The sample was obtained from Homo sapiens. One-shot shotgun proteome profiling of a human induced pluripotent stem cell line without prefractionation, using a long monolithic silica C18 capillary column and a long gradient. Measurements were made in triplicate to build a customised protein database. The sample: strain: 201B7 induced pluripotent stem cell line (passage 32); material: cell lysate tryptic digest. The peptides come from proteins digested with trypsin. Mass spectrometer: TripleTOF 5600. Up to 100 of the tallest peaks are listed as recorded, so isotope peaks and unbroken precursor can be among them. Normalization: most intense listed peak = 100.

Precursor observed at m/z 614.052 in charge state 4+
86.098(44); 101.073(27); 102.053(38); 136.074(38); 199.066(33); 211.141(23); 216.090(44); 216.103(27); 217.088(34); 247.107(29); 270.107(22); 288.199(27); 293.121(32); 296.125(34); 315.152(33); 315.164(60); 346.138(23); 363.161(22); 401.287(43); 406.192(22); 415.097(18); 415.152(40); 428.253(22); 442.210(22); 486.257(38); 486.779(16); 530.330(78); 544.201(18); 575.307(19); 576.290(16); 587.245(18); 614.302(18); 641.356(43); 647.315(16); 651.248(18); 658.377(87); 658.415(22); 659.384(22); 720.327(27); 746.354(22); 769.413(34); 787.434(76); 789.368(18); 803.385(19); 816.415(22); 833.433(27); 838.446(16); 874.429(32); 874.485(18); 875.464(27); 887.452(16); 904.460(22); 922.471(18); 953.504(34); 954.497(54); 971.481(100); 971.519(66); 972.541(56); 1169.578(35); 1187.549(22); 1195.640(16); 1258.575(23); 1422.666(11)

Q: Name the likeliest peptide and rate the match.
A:
  TNVLYELAQYASEPSEQELLR, 0.99

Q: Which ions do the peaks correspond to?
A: 86.098: imm(L/I) | 102.053: imm(E) | 136.074: imm(Y) | 199.066: b2-NH3 | 288.199: y2 | 315.164: b3 | 363.161: internal AQY | 401.287: y3 | 406.192: internal LYE | 428.253: b4 | 486.257: y8(2+) | 530.330: y4 | 641.356: y5-NH3 | 658.377: y5 | 659.384: y5+i | 769.413: y6-H2O | 787.434: y6 | 816.415: b7-NH3 | 833.433: b7 | 887.452: b8-NH3 | 904.460: b8 | 953.504: y8-H2O | 954.497: y8-NH3 | 971.519: y8 | 1169.578: y10-H2O